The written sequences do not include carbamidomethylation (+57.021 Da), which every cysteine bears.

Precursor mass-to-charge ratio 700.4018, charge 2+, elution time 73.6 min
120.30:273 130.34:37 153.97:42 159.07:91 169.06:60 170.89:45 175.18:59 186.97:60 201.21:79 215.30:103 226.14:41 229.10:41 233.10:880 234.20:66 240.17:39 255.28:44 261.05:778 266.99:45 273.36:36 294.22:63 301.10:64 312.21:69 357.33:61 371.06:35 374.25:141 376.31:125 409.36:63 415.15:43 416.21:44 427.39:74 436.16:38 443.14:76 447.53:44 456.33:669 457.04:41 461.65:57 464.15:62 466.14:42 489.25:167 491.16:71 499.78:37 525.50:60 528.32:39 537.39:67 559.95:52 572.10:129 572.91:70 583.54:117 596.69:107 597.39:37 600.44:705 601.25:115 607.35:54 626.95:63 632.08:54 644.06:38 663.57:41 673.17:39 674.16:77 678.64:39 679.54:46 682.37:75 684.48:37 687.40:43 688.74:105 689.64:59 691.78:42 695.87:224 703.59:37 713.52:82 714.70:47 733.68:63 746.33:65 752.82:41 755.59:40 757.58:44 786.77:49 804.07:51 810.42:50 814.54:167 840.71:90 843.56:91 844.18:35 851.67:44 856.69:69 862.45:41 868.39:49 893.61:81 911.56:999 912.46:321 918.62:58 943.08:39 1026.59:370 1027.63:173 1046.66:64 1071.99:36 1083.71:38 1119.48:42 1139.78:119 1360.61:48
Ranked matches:
1. LFIDPTLPQTVR (very high)
Share of listed intensity explained: 56%
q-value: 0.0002
Taxon: Methylorubrum extorquens
Measured neutral mass: 1398.789 Da
Residues the ladder does not order: L1-F2, P8-V11
Annotated peaks: 120.30 imm F; 175.18 y1; 233.10 a2; 261.05 b2; 374.25 b3; 456.33 y8 2+; 489.25 b4; 600.44 y5; 601.25 y5 iso1; 687.40 b6; 713.52 y6; 714.70 y6 iso1; 814.54 y7; 893.61 y8-H2O; 911.56 y8; 912.46 y8 iso1; 1026.59 y9; 1027.63 y9 iso1; 1139.78 y10

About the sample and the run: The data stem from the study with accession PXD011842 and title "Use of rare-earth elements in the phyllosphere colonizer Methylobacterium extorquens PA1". Biological source: Methylorubrum extorquens PA1. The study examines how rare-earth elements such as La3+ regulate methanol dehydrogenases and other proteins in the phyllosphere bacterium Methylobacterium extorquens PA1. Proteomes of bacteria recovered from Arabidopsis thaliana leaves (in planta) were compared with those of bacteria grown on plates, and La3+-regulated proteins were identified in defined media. Digestion protease: trypsin. Acquired on Orbitrap Fusion with HCD. Fragments were measured at unit resolution, so match them within 0.5 m/z.